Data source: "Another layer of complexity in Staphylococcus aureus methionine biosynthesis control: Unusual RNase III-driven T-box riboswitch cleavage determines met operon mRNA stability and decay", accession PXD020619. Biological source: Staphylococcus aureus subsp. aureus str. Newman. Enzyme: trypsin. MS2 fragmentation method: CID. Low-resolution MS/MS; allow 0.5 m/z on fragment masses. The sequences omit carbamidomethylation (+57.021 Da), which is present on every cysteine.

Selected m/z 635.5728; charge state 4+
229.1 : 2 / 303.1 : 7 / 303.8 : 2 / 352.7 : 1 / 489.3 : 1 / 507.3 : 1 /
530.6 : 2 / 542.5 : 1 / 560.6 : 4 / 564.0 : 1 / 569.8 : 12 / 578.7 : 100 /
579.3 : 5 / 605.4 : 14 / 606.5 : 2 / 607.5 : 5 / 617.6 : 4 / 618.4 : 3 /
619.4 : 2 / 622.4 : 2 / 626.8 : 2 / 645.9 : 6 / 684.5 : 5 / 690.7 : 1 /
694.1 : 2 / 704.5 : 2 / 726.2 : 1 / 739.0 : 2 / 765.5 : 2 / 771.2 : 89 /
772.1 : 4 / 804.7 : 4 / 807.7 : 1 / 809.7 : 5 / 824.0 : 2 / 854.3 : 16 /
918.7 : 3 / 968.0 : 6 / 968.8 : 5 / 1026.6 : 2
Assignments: y14-H2O+++ = 578.7 | y18+++ = 771.2 | y5 = 605.4 | y5++ = 303.1 | b15++ = 968.0 | y19+++ = 809.7 | y16+++ = 684.5 | b12++ = 804.7 | b14++ = 918.7 | y5 13C = 606.5 | b2 = 229.1 | y17+++ = 739.0
ID: LDPYWLYHLYDKDIVPFEGR
Assignment confidence: 99%
Mods: none | Molecular formula: C123H171N27O32 | Matched intensity: 72% | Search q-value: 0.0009 | Observed mass: 2538.262 Da